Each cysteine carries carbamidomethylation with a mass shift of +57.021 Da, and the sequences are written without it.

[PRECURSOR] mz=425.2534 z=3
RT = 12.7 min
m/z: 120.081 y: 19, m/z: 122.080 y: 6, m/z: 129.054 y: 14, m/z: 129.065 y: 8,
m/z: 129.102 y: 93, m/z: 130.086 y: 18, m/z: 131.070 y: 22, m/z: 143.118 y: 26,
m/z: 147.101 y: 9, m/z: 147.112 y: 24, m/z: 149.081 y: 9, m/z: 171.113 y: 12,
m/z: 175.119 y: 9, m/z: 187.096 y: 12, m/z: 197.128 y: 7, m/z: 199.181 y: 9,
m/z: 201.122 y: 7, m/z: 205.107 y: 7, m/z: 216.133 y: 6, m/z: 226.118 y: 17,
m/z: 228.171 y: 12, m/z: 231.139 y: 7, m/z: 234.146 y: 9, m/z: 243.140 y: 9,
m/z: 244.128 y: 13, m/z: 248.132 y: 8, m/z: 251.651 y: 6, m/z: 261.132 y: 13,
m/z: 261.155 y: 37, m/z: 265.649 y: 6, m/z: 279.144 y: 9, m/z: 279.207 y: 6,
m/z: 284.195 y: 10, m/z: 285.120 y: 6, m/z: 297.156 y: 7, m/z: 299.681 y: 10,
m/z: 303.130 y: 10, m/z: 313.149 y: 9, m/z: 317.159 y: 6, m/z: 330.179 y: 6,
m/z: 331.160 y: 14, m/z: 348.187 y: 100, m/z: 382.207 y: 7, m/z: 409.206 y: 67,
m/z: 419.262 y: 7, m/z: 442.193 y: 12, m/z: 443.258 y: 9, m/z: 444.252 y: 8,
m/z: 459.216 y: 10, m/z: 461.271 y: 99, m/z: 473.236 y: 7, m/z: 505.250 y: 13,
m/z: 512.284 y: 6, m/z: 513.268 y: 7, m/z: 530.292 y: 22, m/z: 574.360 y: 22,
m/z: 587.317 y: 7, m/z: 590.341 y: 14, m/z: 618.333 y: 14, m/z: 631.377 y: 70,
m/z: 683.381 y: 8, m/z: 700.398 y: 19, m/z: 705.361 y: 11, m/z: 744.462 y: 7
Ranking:
#1 VKSSQLGIISNK (prob. 0.99)
Formula: C55H100N16O18 | Calculated monoisotopic mass: 1272.7402 Da | Error: -1.4 ppm | Intensity explained: 61% | Organism: Mus musculus | Order taken from the database: V1-K2, S3-Q5
Peak labels:
129.102  y1-H2O
130.086  y1-NH3
143.118  internal-LG-CO
147.112  y1
171.113  internal-LG
201.122  internal-IS
216.133  internal-KS
228.171  b2
231.139  y4^2
244.128  y2-NH3
261.155  y2
265.649  b5^2
284.195  internal-LGI
285.120  internal-SSQ-H2O
303.130  internal-SSQ
330.179  y3-H2O
331.160  y3-NH3
348.187  y3
443.258  y4-H2O
461.271  y4
512.284  b5-H2O
513.268  b5-NH3
530.292  b5
574.360  y5
631.377  y6
700.398  b7
744.462  y7

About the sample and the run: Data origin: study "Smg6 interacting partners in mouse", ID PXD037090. Organism: Mus musculus. Conditions of this sample: material: testis lysate; treatment: immunoprecipitation with anti-SMG7. The protease used was trypsin. The instrument in this experiment was LTQ Orbitrap Elite; ions were fragmented by HCD.